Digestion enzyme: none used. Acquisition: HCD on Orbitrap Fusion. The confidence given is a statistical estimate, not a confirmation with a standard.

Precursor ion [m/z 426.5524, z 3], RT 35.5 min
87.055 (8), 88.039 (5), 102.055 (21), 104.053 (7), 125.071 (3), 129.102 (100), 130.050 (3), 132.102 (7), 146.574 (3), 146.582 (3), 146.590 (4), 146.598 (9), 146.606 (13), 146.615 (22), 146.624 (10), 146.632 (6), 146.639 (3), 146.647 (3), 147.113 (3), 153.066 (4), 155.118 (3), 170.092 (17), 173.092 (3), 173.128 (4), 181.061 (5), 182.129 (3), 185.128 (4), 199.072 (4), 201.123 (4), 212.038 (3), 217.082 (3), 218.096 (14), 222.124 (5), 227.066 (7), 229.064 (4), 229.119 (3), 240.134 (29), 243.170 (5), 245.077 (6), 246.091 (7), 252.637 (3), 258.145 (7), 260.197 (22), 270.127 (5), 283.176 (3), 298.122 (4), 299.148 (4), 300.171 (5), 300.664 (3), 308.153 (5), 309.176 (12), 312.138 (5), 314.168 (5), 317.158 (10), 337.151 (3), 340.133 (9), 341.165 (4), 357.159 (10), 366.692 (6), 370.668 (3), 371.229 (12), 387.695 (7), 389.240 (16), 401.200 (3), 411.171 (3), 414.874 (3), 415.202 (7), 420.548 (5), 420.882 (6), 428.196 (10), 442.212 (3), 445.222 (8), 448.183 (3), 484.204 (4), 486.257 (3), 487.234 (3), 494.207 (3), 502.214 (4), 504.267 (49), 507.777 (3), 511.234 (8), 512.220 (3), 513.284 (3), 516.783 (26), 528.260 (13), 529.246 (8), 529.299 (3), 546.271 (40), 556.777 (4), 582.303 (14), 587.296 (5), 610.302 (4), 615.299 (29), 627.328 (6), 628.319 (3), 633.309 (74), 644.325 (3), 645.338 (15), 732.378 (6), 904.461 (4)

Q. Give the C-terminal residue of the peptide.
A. Leucine or isoleucine, written L/I.

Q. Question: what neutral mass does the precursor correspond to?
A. 1276.635 Da. Working: subtract the proton mass 1.00728 from the m/z, then multiply by 3.

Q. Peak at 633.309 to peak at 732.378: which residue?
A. The residue matching the gap of 99.069 is valine (V), residue mass 99.068.

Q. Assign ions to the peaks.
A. y1 +L (132.102); y2 +K (260.197); y3 +E (389.240); y4 +D (504.267); y4++ (252.637); y5 +E (633.309); y5++ (317.158); y6 +V (732.378); y6++ (366.692); y8 +AT (904.461); y9++ +K (516.783); y10++ +M (582.303); b2 +NM (246.091); b4 +KA (445.222); b5 +T (546.271); b6 +V (645.338); b7++ +E (387.695); y2-NH3 (243.170); y3-H2O (371.229); y4-H2O (486.257); y5-H2O (615.299); y5-H2O++ (308.153); y9-H2O++ (507.777); b2-NH3 (229.064); b3-NH3 (357.159); b4-NH3 (428.196); b5-H2O (528.260); b5-NH3 (529.246); b6-H2O (627.328); b6-H2O++ (314.168); a1 (87.055); a2 (218.096); parent-H2O+++ (420.548); AT internal (173.092); TV-CO internal (173.128); TV internal (201.123); ED-CO internal (217.082); ED-H2O internal (227.066); VE internal (229.119); EK-H2O internal (240.134); ED internal (245.077); EK internal (258.145); ATVE internal (401.200); EDEK internal (502.214); immonium D (88.039); immonium E (102.055); immonium M (104.053); parent-H2O+++ isotope (420.882)

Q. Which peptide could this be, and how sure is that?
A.
1. NMKATVEDEKL: 99%

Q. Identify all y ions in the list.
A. y1, y2, y3, y4, y5, y6, y8, y9 and y10.

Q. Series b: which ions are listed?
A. b2, b4, b5, b6 and b7.

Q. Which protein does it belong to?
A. Heat shock cognate 71 kDa protein (HSPA8, P11142), residues 548 to 558.

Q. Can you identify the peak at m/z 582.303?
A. The ion observed at m/z 582.303 is y10++. It represents the last 10 residues (MKATVEDEKL), charge 2+.